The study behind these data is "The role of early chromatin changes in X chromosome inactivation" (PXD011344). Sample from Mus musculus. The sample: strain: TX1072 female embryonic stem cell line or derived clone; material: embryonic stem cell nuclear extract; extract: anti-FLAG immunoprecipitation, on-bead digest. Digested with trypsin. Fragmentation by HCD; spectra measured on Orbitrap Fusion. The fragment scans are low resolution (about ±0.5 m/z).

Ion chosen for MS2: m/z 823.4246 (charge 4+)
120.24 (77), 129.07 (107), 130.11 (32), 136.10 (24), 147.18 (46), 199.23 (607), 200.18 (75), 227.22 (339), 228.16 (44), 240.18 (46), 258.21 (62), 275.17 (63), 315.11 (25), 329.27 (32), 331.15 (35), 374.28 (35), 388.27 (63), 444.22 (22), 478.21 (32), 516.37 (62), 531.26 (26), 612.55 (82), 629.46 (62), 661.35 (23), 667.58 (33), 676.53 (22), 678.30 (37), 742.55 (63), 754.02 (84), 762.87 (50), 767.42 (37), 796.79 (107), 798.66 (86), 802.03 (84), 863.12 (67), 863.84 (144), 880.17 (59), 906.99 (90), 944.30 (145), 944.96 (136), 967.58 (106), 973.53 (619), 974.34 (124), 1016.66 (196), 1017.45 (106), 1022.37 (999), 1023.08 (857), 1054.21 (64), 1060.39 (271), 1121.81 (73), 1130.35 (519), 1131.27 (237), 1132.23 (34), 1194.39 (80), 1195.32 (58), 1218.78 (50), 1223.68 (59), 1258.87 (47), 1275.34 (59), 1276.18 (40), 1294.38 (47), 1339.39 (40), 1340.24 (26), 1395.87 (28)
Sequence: LLFSNEAEKPTTNSYLMQHQESIIQLQK
Conf.: high, 99%
Modified residues: none
Precursor mass error: +1.2 ppm
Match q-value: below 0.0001
From protein: Protein phosphatase Slingshot homolog 1 (Ssh1, Q76I79)
Location: 794-821
Residues the ladder does not order: N5-E6, P10-S14, L16-Q18, H19-S22
Matched peaks: 1022.37 y26^3, 973.53 y25^3, 199.23 a2, 1130.35 y19^2, 227.22 b2, 944.30 y24^3, 796.79 y20^3, 129.07 y1-H2O, 967.58 y25-H2O^3 or y25-NH3^3, 798.66 y13^2, 754.02 y19^3, 612.55 y10^2, 1194.39 y20^2, 120.24 immonium F, 388.27 y3, 275.17 y2, 742.55 y6, 516.37 y4, 629.46 y5, 258.21 y2-NH3, 880.17 y14^2, 1275.34 b22^2, 1223.68 y10, 1294.38 y22^2, 1258.87 y21^2, 147.18 y1, 374.28 b3, 136.10 immonium Y